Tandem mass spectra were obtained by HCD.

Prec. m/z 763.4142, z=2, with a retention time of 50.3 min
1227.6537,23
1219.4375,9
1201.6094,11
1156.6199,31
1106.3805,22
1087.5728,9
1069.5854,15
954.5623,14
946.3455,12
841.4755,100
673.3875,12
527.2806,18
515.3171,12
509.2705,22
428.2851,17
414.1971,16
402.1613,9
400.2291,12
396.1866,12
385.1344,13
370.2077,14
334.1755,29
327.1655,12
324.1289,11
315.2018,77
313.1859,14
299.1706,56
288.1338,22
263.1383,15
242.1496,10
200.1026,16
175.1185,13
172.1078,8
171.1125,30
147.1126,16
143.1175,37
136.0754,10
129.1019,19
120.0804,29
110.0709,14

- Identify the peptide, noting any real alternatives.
  GLQASDLPASASLPAK
Match confidence: confident, 99%
Other candidates: none close

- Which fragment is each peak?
  841.4755 y9, 315.2018 y3, 299.1706 b3, 143.1175 a2, 1156.6199 y12, 171.1125 b2, 1227.6537 y13, 129.1019 y1-H2O, 527.2806 int. PASASL, 428.2851 y4, 414.1971 int. PASAS, 200.1026 int. QA, 147.1126 y1, 1069.5854 y11, 370.2077 b4, 954.5623 y10, 313.1859 int. LQA, 673.3875 y7, 327.1655 int. PASA, 515.3171 y5, 242.1496 int. LQ, 402.1613 int. QASD, 172.1078 int. QA-CO

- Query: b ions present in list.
  b2, b3 and b4.

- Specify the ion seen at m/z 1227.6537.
  The signal at m/z 1227.6537 corresponds to y13, namely the last 13 residues (ASDLPASASLPAK), charge 1+.

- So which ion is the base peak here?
  m/z: 841.4755 | Ion: y9 | Description: the last 9 residues (PASASLPAK), charge 1+